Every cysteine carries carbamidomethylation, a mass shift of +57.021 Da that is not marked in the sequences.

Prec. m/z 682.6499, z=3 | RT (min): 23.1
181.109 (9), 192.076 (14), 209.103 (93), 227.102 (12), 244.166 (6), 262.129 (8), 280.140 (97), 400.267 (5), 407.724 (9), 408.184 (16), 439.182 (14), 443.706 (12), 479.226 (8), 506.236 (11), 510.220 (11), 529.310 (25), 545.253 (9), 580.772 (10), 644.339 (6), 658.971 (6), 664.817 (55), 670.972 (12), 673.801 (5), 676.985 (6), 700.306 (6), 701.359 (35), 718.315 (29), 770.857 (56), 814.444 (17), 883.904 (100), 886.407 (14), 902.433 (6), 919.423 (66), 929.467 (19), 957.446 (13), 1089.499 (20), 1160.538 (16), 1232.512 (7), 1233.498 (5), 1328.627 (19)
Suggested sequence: AHAPEPDPAACDLGDERPK
Assignment confidence: very strong
Molecular formula: C85H132N26O31S; Mass error: +0.3 ppm; Bonds covered: 15 of 18; Precursor neutral mass: 2044.928 Da
Assignments: y16 2+ = 883.904; b3 = 280.140; b2 = 209.103; y17 2+ = 919.423; y14 2+ = 770.857; y12 2+ = 664.817; y6 = 701.359; b7 = 718.315; y4 = 529.310; y9 = 1089.499; y12 = 1328.627; y8 = 929.467; y7 = 814.444; b8 2+ = 408.184; y10 = 1160.538; internal-PEPD = 439.182; b9 = 886.407; b10 = 957.446; b9 2+ = 443.706; internal-PE = 227.102; b5 = 506.236; y10 2+ = 580.772; a2 = 181.109; y9 2+ = 545.253; y7 2+ = 407.724; b10 2+ = 479.226; b3-H2O = 262.129; y18 3+ = 658.971; b7-H2O = 700.306; y5 = 644.339; y2 = 244.166; y3 = 400.267

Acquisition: Sample details: run type: standard. The data were collected using HCD fragmentation. The peptides are synthetic standards.